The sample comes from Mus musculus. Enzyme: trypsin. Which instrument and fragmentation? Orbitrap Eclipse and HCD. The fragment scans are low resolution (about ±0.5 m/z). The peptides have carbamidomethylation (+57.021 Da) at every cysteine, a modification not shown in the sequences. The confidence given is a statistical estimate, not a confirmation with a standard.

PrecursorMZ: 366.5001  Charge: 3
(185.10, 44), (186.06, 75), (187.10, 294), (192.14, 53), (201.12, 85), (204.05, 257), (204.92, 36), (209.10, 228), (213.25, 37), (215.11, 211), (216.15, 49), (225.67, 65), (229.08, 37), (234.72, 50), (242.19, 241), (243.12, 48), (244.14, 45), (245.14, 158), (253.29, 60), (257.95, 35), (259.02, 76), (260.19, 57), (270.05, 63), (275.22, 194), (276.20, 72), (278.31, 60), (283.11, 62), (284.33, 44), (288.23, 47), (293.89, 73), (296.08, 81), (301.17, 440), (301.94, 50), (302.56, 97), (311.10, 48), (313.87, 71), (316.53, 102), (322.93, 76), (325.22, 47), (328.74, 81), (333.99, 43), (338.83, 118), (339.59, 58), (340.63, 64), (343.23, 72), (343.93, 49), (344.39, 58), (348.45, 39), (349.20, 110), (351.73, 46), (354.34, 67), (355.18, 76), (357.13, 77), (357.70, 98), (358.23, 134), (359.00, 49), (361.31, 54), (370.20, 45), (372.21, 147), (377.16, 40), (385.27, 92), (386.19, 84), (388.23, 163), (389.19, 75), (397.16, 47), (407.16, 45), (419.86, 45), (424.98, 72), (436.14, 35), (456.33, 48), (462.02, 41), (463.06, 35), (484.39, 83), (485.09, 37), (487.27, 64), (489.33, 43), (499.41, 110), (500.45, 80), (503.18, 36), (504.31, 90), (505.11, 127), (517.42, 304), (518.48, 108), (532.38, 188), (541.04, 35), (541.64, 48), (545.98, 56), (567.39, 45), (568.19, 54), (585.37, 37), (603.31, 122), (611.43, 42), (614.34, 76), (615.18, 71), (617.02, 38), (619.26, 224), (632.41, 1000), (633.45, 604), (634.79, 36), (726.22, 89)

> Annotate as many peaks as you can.
y2-NH3 or y4 2+: 187.10
y2: 204.05
b2: 209.10
b3: 296.08
y3: 301.17
y4: 372.21
y5: 487.27
b7: 726.22

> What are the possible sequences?
AHSEADDAPGK (99%)